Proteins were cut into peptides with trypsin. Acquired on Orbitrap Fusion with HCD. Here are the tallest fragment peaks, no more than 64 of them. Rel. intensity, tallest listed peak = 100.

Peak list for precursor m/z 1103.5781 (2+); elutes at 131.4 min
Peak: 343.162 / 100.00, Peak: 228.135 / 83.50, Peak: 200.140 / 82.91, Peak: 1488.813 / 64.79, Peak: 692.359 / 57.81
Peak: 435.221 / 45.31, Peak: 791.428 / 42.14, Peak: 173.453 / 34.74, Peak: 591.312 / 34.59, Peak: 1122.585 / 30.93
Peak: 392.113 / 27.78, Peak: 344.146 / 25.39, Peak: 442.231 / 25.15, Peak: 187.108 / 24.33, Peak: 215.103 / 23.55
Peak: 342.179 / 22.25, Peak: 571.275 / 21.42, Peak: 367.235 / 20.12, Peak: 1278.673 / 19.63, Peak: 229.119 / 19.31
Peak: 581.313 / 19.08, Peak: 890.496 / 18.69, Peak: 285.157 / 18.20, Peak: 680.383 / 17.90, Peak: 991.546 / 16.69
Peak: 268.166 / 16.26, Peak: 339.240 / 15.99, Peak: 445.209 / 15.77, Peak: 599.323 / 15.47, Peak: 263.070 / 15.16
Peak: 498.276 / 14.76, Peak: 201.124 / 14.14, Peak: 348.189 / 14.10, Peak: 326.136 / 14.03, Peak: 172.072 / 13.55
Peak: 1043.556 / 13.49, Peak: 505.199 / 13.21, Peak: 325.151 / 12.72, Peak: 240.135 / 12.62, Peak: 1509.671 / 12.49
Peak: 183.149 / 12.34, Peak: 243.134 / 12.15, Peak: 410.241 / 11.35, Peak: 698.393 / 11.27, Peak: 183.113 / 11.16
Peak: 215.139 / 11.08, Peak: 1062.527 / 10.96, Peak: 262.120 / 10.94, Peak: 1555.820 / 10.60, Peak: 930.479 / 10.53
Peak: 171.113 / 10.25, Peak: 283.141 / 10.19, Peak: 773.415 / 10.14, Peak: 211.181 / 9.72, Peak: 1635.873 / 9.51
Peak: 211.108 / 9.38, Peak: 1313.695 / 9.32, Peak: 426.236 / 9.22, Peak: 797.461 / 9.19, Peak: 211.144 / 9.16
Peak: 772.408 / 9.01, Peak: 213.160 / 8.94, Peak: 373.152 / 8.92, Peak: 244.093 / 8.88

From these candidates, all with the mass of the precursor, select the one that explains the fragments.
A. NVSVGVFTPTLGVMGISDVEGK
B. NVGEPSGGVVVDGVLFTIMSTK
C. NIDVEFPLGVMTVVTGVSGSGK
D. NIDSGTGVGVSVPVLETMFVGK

C
Matching b and y ions: 0 for A, 0 for B, 15 for C and 3 for D.

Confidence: 0.99
Assigned peaks: 171.113 = internal LG, 183.113 = internal TV-H2O, 183.149 = internal PL-CO, 187.108 = y2-NH3, 200.140 = a2, 201.124 = internal TV, 211.108 = b2-NH3, 211.144 = internal PL, 215.103 = internal DV, 228.135 = b2, 229.119 = internal ID, 268.166 = internal PLG, 325.151 = b3-H2O, 326.136 = b3-NH3, 343.162 = b3, 344.146 = internal DVE, 348.189 = y4, 367.235 = internal PLGV, 435.221 = y5, 442.231 = b4, 498.276 = internal PLGVM, 571.275 = b5, 591.312 = y7, 599.323 = internal PLGVMT, 692.359 = y8, 773.415 = y9-H2O, 791.428 = y9, 890.496 = y10, 991.546 = y11, 1122.585 = y12, 1278.673 = y14, 1488.813 = y16, 1635.873 = y17
Likely also present: NILEETKVDPANIDEVIVGNVLSAGQAQGVGR, charge 3, m/z 1102.58; its peaks: 772.408 = y8, 930.479 = y10, 1043.556 = y11, 1313.695 = y14